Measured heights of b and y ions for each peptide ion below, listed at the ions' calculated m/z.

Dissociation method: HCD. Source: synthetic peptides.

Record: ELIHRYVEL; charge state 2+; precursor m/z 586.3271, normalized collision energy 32
132.102	15	y1
243.134	87	b2
261.145	5	y2
325.193	5	b5++
356.218	2	b3
360.213	1	y3
406.724	22	b6++
408.722	42	y6++
456.259	21	b7++
465.264	23	y7++
493.277	4	b4
520.780	30	b8++
521.806	7	y8++
649.378	12	b5
679.377	39	y5
812.441	9	b6
816.436	100	y6
911.510	14	b7
929.520	47	y7
1040.552	8	b8
1042.604	2	y8

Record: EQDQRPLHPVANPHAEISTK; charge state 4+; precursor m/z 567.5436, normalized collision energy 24
421.895	43	y12+++
502.749	43	b8++
632.338	100	y12++
648.356	29	y6
670.689	43	y18+++

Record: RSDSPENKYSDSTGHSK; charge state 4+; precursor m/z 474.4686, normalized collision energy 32
147.113	3	y1
186.106	4	y3++
214.616	4	y4++
234.145	16	y2
244.140	3	b2
265.140	6	y5++
272.130	3	b5++
308.656	9	y6++
359.167	59	b3
366.170	1	y7++
370.512	1	y10+++
371.204	9	y3
408.527	2	y11+++
409.686	3	y8++
446.199	100	b4
457.720	2	b8++
483.892	10	y13+++
491.217	5	y9++
529.273	21	y5
539.252	9	b9++
543.252	2	b5
551.245	2	y15+++
555.265	7	y10++
582.768	6	b10++
583.587	1	b16+++
612.286	8	y11++
616.305	18	y6
640.281	20	b11++
672.295	25	b6
676.807	5	y12++
683.797	2	b12++
725.334	6	y13++
731.332	10	y7
786.338	14	b7
818.364	17	y8
914.433	3	b8
981.427	11	y9

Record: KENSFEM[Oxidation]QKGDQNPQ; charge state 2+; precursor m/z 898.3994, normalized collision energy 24
244.129	100	y2
776.838	50	b13++
825.365	17	b14++
1552.670	50	b13

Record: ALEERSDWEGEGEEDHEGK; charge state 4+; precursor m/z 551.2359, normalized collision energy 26
185.128	14	b2
204.134	3	y2
450.688	8	y8++
470.236	1	y4
494.230	2	b8++
506.199	1	y13+++
515.210	2	y9++
543.720	21	y10++
585.263	2	y5
587.243	2	y15+++
608.242	5	y11++
630.258	14	y16+++
673.272	100	y17+++
701.281	3	y12++
710.966	12	y18+++
714.305	4	y6
801.374	4	b7
843.348	2	y7
900.369	7	y8
987.453	3	b8
1086.433	3	y10

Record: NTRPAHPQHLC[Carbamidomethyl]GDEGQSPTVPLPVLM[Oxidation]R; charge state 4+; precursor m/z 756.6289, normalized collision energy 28
175.119	2	y1
316.183	12	y5++
372.199	2	b3
421.252	13	y7++
435.238	2	y3
470.786	4	y8++
495.565	2	b13+++
520.263	2	b9++
534.307	1	y4
538.579	4	b14+++
540.289	2	b5
557.587	4	b15+++
569.836	6	y10++
576.805	3	b10++
600.273	14	b16+++
629.283	20	b17+++
631.360	37	y5
656.820	3	b11++
661.634	2	b18+++
677.348	16	b6
685.331	1	b12++
695.317	5	b19+++
728.340	2	b20+++
742.844	14	b13++
744.444	3	y6
750.705	3	y20+++
807.366	10	b14++
835.876	15	b15++
841.496	100	y7
899.906	41	b16++
902.459	3	b8
936.453	2	y17++
940.565	4	y8
943.422	40	b17++
970.488	2	y26+++
1039.518	2	b9
1042.472	8	b19++
1092.006	7	b20++
1138.665	7	y10
1152.602	2	b10
1225.697	2	y11

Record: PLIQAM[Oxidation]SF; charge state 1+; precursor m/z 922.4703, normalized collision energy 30
211.144	88	b2
324.228	64	b3
400.154	18	y3
452.287	100	b4
523.324	59	b5
599.249	17	y5
712.333	16	y6
757.391	18	b7

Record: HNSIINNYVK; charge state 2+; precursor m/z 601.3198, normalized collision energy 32
147.113	53	y1
246.181	31	y2
252.109	100	b2
283.158	4	b5++
339.141	17	b3
340.180	4	b6++
397.201	25	b7++
409.245	14	y3
452.225	28	b4
478.733	10	b8++
523.287	15	y4
565.309	34	b5
637.330	28	y5
679.352	30	b6
750.414	31	y6
793.395	86	b7
863.499	17	y7
950.531	72	y8
956.458	43	b8
1055.527	11	b9
1064.573	83	y9

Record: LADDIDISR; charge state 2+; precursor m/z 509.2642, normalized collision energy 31
175.119	6	y1
185.128	31	b2
262.151	5	y2
300.155	8	b3
375.235	13	y3
415.182	10	b4
490.262	29	y4
528.266	1	b5
603.346	22	y5
718.373	26	y6
833.400	100	y7
904.437	52	y8

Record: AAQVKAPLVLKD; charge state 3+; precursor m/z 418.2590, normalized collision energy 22
134.045	4	y1
143.081	41	b2
237.650	8	y4++
262.140	23	y2
271.140	15	b3
285.174	4	b6++
333.700	38	b7++
342.718	33	y6++
370.208	5	b4
375.224	34	y3
378.237	3	y7++
390.242	5	b8++
439.777	3	b9++
442.284	15	y8++
474.292	52	y4
491.818	63	y9++
498.303	5	b5
555.848	100	y10++
569.341	29	b6
587.376	14	y5
591.366	39	y11++
666.393	5	b7
684.429	14	y6
755.466	13	y7
779.477	18	b8
878.546	2	b9
883.561	5	y8

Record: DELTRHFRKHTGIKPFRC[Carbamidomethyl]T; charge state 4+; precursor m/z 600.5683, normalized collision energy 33
120.066	3	y1
245.077	5	b2
340.663	36	y5++
404.710	6	y6++
436.197	3	y3
493.592	5	b12+++
531.287	8	b13+++
540.287	3	y9++
573.985	36	b14+++
583.266	12	y4
592.320	5	b9++
606.336	5	b15+++
660.850	3	b10++
680.318	100	y5
719.065	3	y17+++
739.884	18	b12++
796.426	36	b13++
808.413	6	y6
860.474	20	b14++

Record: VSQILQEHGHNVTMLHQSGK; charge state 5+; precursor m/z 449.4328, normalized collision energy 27
147.113	8	y1
187.108	29	b2
204.134	7	y2
278.646	15	y5++
291.166	17	y3
315.166	7	b3
335.188	11	y6++
400.708	10	y7++
417.880	2	y11+++
419.225	24	y4
428.250	3	b4
436.887	11	y12+++
451.232	27	y8++
482.574	15	y13+++
500.766	16	y9++
525.596	15	b14+++
556.284	58	y5
557.787	10	y10++
565.291	11	b10++
568.274	24	y15+++
605.969	100	y16+++
622.313	8	b11++
626.317	8	y11++
643.664	75	y17+++
654.828	16	y12++
669.368	31	y6
680.674	20	b18+++
723.357	19	y13++
787.878	20	y14++
800.408	26	y7
851.908	11	y15++
901.456	43	y8
908.450	8	y16++
1000.524	6	y9
1114.567	3	y10